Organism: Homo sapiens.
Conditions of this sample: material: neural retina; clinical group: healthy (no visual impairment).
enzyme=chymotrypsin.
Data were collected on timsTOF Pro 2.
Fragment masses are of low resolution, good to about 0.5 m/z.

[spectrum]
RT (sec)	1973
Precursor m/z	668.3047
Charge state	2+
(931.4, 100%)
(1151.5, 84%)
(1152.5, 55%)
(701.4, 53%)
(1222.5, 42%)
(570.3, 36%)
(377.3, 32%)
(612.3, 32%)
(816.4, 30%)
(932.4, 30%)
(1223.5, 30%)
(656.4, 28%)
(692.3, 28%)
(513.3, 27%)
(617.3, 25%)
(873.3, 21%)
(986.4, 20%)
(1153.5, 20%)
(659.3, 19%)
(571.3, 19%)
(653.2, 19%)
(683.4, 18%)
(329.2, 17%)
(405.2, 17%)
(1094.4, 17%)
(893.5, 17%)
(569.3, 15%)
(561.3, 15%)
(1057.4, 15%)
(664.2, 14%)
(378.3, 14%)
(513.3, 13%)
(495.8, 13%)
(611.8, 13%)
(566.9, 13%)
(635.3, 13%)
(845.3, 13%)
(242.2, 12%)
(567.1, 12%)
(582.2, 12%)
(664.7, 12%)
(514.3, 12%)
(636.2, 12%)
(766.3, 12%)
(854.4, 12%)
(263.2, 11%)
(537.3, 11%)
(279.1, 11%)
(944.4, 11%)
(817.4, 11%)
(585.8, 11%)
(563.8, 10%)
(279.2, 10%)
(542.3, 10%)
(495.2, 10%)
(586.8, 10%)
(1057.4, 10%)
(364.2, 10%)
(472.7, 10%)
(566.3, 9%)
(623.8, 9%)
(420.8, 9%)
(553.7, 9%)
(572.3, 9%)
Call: IAGYDDMGPHIF
Chance of being right: 99%
Modified residues: none | Formula: C61H86N14O18S | Theoretical neutral mass: 1334.5965 Da | Error: -1.3 ppm | Cleavages seen: 9 of 11 | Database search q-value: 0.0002 | Organism: Homo sapiens | Observed mass: 1334.595 Da | Residues whose order the peaks leave open: P9-H10, I11-F12
Annotation: 242.2 = b3, 279.1 = y2, 377.3 = a4, 405.2 = b4, 495.2 = y4-H2O, 513.3 = y4, 514.3 = y4 iso1, 570.3 = y5, 611.8 = y11(2+), 617.3 = b6-H2O, 635.3 = b6, 659.3 = prec-H2O(2+), 701.4 = y6, 766.3 = b7, 816.4 = y7, 817.4 = y7 iso1, 931.4 = y8, 932.4 = y8 iso1, 1057.4 = b10, 1094.4 = y9, 1151.5 = y10, 1152.5 = y10 iso1, 1222.5 = y11, 1223.5 = y11 iso1